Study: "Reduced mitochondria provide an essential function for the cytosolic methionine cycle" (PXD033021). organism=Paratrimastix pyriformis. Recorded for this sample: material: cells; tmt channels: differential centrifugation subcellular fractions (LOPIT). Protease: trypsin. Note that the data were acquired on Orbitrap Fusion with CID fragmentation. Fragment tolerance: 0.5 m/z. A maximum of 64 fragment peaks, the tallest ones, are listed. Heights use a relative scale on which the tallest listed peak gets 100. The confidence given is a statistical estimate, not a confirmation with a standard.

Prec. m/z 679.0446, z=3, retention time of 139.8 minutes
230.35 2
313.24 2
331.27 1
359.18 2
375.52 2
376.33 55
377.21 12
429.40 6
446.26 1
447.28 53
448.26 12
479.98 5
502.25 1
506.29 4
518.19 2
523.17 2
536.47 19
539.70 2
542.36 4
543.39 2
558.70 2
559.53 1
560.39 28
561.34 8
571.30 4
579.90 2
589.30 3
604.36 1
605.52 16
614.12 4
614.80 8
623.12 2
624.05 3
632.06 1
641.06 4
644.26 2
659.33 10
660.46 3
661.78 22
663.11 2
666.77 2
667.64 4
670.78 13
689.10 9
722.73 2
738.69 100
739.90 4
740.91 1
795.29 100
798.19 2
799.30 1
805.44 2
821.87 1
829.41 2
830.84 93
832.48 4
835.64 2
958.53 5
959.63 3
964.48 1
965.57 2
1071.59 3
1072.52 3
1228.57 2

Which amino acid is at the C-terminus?
K, that is, lysine.

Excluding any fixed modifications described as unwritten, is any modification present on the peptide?
Modified: yes (a TMT 6/10/11-plex tag on the N-terminus and a TMT 6/10/11-plex tag on K14).

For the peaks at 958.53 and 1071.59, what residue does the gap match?
The step is 113.06; leucine or isoleucine (L/I) has residue mass 113.08 and matches it.

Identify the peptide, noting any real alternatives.
1. [+229.1629]-EFPPEEISSMVLAK[+229.1629] (confidence 99%)

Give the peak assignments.
y1+: 376.33
y1+ isotope: 377.21
y2+: 447.28
y2+ isotope: 448.26
b2+: 506.29
b7++: 536.47
y3-H2O+: 542.36
y3+: 560.39
y3+ isotope: 561.34
b9-H2O++ or b9-NH3++: 614.80
y4+ or y10-H2O++: 659.33
b10++: 689.10
b11++: 738.69
b12++: 795.29
b13++: 830.84
b6+: 958.53
b6+ isotope: 959.63
b7+: 1071.59

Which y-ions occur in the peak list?
y1, y2 and y3.

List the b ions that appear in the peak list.
b2, b6, b7, b10, b11, b12 and b13.

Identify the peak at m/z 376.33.
Ion: y1+. m/z: 376.33. Corresponds to the last residue (K), charge 1+.

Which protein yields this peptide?
Uncharacterized protein (PAPYR_829, A0ABQ8UW42), residues 798 to 811.